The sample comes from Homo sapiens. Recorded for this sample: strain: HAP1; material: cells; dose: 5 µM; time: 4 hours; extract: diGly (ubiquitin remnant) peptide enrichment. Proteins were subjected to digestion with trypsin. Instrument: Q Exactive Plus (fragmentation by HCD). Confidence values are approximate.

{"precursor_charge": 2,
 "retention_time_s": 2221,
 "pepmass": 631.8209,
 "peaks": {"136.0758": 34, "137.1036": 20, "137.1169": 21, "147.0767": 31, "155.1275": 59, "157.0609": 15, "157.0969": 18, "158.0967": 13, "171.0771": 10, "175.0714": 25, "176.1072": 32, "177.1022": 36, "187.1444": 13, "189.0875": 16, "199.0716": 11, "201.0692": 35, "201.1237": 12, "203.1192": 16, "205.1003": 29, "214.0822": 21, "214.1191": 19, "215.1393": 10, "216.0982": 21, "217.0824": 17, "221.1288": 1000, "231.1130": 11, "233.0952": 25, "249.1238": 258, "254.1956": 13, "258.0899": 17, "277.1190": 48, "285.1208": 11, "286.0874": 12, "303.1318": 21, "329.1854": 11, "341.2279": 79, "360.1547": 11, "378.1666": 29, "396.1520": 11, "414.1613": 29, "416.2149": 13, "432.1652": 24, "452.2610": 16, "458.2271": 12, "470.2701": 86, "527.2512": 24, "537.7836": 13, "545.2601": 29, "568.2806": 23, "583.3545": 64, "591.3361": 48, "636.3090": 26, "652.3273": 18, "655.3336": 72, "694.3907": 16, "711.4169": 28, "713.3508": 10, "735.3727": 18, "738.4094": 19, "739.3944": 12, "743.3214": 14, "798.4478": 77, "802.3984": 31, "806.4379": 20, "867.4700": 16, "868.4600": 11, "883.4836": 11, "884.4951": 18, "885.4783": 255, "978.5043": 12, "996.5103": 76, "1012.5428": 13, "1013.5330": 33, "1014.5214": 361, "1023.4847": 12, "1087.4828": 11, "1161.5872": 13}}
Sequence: TFESSQIESVK(+8)
Estimated confidence: secure, 99%
Calculated mass: 1261.6281 Da | Cleavages seen: 10 of 10
Ions assigned:
y1	155.1275
y2	254.1956
y3	341.2279
y4	470.2701
y5	583.3545
y6	711.4169
y7	798.4478
y8	885.4783
y9	1014.5214
y10	1161.5872
b2	249.1238
b3	378.1666
y1-H2O	137.1169
y4-H2O	452.2610
y6-NH3	694.3907
y8-H2O	867.4700
y8-NH3	868.4600
y9-H2O	996.5103
b2-H2O	231.1130
b3-H2O	360.1547
a2	221.1288
internal-SS-CO	147.0767
internal-SS-H2O	157.0609
internal-SS	175.0714
internal-ES-CO	189.0875
internal-ES-H2O	199.0716
internal-SQ	216.0982
internal-ES	217.0824
internal-FE	277.1190
internal-SSQ-H2O	285.1208
internal-SSQ	303.1318
internal-SQI	329.1854
internal-SSQI	416.2149
internal-SQIE	458.2271